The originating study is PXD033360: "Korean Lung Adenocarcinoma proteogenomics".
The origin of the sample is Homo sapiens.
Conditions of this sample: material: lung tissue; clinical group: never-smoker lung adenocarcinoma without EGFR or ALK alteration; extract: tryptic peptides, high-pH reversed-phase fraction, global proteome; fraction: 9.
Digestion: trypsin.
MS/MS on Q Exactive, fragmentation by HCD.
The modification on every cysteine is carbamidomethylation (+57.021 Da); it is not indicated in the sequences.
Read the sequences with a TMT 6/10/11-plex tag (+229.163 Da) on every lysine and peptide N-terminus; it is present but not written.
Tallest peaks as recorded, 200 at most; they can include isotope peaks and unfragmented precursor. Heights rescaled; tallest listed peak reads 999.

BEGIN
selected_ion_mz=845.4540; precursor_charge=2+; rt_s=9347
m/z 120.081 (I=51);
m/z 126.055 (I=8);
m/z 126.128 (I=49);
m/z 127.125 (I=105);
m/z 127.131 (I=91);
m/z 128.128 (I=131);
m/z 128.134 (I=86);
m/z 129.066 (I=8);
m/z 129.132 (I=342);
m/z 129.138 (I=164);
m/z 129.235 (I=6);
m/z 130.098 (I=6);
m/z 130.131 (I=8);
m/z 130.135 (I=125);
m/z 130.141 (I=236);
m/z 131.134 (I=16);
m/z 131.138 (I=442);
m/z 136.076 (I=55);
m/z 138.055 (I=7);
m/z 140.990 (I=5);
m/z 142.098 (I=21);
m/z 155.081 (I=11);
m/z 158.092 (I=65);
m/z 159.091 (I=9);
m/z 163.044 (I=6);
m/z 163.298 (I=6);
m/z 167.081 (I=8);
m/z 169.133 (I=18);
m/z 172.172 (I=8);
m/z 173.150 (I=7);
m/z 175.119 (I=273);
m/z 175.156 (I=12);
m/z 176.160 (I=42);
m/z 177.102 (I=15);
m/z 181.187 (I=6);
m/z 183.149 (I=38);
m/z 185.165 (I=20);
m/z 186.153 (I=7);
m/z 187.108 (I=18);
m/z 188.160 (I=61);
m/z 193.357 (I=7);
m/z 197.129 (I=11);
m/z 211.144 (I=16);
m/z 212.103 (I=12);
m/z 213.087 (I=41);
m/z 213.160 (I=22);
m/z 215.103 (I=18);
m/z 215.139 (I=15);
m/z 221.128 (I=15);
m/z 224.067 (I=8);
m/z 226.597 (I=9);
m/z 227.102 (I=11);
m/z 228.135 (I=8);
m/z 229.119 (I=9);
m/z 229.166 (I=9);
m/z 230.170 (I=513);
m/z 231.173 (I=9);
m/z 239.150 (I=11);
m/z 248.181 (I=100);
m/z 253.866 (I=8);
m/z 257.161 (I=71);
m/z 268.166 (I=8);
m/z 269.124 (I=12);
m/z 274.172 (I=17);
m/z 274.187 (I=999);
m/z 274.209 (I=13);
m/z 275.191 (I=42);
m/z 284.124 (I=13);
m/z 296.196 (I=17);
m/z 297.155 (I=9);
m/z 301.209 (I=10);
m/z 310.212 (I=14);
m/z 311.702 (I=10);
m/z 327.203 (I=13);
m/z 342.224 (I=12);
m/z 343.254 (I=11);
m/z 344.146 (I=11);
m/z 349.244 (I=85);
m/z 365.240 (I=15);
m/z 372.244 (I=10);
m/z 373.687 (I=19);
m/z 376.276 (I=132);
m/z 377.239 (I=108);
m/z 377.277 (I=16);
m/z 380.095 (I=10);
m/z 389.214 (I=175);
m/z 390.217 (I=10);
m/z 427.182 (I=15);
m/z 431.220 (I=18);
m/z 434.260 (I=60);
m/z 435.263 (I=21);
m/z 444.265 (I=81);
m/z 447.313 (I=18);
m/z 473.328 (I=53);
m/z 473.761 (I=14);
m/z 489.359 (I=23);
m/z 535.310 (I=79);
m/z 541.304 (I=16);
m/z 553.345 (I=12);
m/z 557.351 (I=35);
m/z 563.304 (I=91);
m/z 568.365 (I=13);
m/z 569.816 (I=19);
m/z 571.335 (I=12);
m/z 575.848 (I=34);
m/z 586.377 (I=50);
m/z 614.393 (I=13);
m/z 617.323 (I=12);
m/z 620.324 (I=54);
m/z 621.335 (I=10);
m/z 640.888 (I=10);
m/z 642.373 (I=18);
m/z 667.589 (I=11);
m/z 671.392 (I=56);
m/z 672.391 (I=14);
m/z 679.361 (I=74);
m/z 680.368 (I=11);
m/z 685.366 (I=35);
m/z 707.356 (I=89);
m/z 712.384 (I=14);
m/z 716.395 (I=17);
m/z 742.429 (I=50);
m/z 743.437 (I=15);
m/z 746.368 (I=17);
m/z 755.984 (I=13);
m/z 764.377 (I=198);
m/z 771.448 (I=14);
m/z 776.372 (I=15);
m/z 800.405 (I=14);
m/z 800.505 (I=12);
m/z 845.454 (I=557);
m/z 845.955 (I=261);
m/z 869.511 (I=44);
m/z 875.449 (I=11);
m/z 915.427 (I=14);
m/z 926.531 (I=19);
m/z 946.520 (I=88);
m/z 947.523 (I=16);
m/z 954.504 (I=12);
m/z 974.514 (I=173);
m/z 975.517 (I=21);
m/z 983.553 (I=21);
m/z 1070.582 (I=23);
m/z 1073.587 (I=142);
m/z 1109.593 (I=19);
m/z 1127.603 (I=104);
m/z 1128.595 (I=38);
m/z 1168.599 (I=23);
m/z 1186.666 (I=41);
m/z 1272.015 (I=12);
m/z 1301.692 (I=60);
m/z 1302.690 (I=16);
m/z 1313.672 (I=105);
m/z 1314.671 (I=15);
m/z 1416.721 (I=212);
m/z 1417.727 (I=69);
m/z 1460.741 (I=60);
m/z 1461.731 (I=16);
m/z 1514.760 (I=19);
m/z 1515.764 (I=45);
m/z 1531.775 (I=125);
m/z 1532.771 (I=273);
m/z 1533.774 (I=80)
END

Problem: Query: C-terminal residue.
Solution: It is arginine (R).

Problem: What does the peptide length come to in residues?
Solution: Length: 14 residues.

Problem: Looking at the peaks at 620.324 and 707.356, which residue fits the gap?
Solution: The gap amounts to 87.032; the matching residue is serine (S) at residue mass 87.032.

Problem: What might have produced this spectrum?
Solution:
1) FGQ[+0.9840]GSGPIVLDDVR (confident)

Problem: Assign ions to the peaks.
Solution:
mz,ion
175.119,y1
274.187,y2
389.214,y3
617.323,y5
716.395,y6
926.531,y8
983.553,y9
1070.582,y10
1127.603,y11
1313.672,y13
377.239,b1
434.260,b2
563.304,b3
620.324,b4
707.356,b5
764.377,b6
974.514,b8
1073.587,b9
1186.666,b10
1301.692,b11
1416.721,b12
158.092,y1-17
257.161,y2-17
1109.593,y11-18
746.368,b6-18
349.244,a1
535.310,a3
679.361,a5
946.520,a8
845.454,parent^2
155.081,int(GP)
183.149,int(PI-28)
185.165,int(IV-28)
187.108,int(DV-28)
211.144,int(PI)
213.160,int(IV)
215.103,int(DV)
229.119,int(LD)
268.166,int(GPI)
310.212,int(PIV)
344.146,int(LDD)
120.081,immonium F
230.170,intact tag
126.128,reporter ion
127.125,reporter ion
127.131,reporter ion
128.128,reporter ion
128.134,reporter ion
129.132,reporter ion
129.138,reporter ion
130.131,reporter ion
130.135,reporter ion
130.141,reporter ion
131.134,reporter ion
131.138,reporter ion
231.173,intact tag 13C
275.191,y2 13C
390.217,y3 13C
435.263,b2 13C
680.368,a5 13C
845.955,parent^2 13C
947.523,a8 13C
975.517,b8 13C
1302.690,b11 13C
1314.671,y13 13C
1417.727,b12 13C